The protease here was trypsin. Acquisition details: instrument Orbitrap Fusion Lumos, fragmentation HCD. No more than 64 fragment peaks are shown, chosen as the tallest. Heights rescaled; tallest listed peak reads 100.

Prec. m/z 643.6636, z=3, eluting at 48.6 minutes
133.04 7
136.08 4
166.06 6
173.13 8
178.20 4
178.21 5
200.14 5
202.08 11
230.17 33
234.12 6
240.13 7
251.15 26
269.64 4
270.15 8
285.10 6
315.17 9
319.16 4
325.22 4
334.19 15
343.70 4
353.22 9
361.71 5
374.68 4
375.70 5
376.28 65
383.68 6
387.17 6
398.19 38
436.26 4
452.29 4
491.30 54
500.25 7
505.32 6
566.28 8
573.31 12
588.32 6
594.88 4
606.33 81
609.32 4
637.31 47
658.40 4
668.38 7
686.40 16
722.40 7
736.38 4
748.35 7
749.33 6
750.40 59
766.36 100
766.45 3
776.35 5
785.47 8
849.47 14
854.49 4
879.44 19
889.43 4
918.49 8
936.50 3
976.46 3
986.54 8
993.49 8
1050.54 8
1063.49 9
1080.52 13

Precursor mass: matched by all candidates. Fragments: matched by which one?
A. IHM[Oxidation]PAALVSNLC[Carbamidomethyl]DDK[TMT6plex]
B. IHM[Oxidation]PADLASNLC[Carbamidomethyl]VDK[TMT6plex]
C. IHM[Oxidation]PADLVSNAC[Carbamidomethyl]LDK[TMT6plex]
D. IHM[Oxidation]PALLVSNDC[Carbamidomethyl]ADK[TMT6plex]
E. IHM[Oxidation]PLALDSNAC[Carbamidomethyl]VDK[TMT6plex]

Best fit: A
The matched b and y ions number 18 for A, 7 for B, 5 for C, 5 for D and 6 for E.

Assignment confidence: confident
Interpreted peaks: 133.04 -> Imm-C(cam) | 202.08 -> int SN | 230.17 -> intact tag | 240.13 -> int PAA | 251.15 -> b2+ | 285.10 -> int HM[Oxidation] | 315.17 -> int SNL | 319.16 -> b6++ | 334.19 -> b3-CH4SO+ | 353.22 -> int PAAL | 374.68 -> y4-H2O++ | 375.70 -> b7++ | 376.28 -> y1+ | 383.68 -> y4++ | 387.17 -> int M[Oxidation]PAA | 398.19 -> b3+ | 452.29 -> int PAALV | 491.30 -> y2+ | 566.28 -> b5+ | 573.31 -> b11-H2O++ | 588.32 -> y3-H2O+ | 606.33 -> y3+ | 609.32 -> a6+ | 637.31 -> b6+ | 686.40 -> b7-CH4SO+ | 722.40 -> a7+ | 748.35 -> y4-H2O+ | 749.33 -> y4-NH3+ | 750.40 -> b7+ | 766.36 -> y4+ | 785.47 -> b8-CH4SO+ | 849.47 -> b8+ | 879.44 -> y5+ | 918.49 -> b9-H2O+ | 936.50 -> b9+ | 976.46 -> y6-NH3+ | 986.54 -> b10-CH4SO+ | 993.49 -> y6+ | 1050.54 -> b10+ | 1063.49 -> y7-NH3+ | 1080.52 -> y7+